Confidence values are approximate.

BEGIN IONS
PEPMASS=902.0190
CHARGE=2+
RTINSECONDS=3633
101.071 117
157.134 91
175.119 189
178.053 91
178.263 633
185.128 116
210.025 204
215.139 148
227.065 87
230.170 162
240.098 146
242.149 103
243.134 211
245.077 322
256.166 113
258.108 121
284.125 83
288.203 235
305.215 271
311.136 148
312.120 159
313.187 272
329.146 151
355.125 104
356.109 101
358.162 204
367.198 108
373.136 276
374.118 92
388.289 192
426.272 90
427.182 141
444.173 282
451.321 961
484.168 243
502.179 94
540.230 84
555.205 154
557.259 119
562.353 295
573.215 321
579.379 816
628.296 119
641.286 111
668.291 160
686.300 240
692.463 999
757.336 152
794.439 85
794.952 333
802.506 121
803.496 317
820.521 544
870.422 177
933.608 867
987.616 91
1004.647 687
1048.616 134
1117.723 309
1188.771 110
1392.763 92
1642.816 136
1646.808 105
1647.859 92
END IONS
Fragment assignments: y1 +K(+304.21) (451.321), y2 +Q (579.379), y3 +L (692.463), y4 +Q (820.521), y5 +L (933.608), y6 +A (1004.647), y7 +L (1117.723), y8 +A (1188.771), b2 +IE (243.134), b3 +D (358.162), b6 +EQA (686.300), b8 +LA (870.422), y2-NH3 (562.353), y4-NH3 (803.496), y6-NH3 (987.616), b6-H2O (668.291), a2 (215.139), int. AL-CO (157.134), int. AL (185.128), int. ED-H2O (227.065), int. EQ-H2O (240.098), int. LQ (242.149), int. ED (245.077), int. ALA (256.166), int. EQ (258.108), int. EQA-H2O (311.136), int. QAL (313.187), int. EQA (329.146), int. DEQ-H2O (355.125), int. EDE-H2O (356.109), int. DEQ (373.136), int. EDE (374.118), int. LALQ (426.272), int. DEQA (444.173), int. EDEQ (502.179), immonium Q (101.071), whole tag (305.215)
Peptide call: IEDEQALALQLQK(+304.21) 0.99
Formula: C73[13C]7H136N18[15N]2O26 | Precursor mass error: +6.9 ppm | Source protein: Myosin-6 (Myh6, Q02566) | Residues the ladder does not order: I1-E2, E4-Q5

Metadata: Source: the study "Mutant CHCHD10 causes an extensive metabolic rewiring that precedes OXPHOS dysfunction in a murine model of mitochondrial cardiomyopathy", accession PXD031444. Species of origin: Mus musculus. The protease here was trypsin. The mass spectrometer used was Orbitrap Fusion Lumos, with HCD as the fragmentation method.